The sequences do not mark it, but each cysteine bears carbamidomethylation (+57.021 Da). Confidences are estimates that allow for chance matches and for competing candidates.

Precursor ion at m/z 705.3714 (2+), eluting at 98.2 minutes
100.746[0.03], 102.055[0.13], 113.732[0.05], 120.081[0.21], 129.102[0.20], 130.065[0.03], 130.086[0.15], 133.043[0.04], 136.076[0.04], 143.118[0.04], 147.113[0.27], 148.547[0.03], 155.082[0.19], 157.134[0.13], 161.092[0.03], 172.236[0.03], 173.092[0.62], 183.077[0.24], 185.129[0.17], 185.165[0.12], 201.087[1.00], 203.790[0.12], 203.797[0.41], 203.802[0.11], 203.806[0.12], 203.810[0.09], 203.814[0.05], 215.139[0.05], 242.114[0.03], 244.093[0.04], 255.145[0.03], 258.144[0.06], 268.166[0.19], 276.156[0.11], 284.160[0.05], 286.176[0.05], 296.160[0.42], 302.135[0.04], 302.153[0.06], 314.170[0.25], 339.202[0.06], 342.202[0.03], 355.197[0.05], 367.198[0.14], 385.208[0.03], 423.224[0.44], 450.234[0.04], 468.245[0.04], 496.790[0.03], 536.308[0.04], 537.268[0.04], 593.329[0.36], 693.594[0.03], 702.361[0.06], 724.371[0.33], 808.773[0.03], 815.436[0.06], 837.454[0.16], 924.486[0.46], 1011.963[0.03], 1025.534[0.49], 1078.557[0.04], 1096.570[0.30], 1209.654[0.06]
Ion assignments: 102.055 = a1, 120.081 = Imm-F, 129.102 = y1-H2O, 130.086 = y1-NH3, 147.113 = y1, 157.134 = internal AL-CO, 173.092 = a2, 183.077 = b2-H2O, 185.129 = internal AL, 201.087 = b2, 258.144 = y2-H2O, 276.156 = y2, 286.176 = a3, 296.160 = b3-H2O, 302.153 = internal LMG, 314.170 = b3, 367.198 = b4-H2O, 385.208 = b4, 423.224 = y3, 468.245 = b5-H2O, 536.308 = y4, 593.329 = y5, 724.371 = y6, 837.454 = y7, 924.486 = y8, 1025.534 = y9, 1078.557 = y10-H2O, 1096.570 = y10, 1209.654 = y11
Potential peptides:
  EALATSLMGIFEK - 0.99
Mass error: +0.7 ppm
Matched intensity: 74%
Bond coverage: 11 of 12
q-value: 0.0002

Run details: Proteolysis was carried out with trypsin. Data were collected on Q Exactive.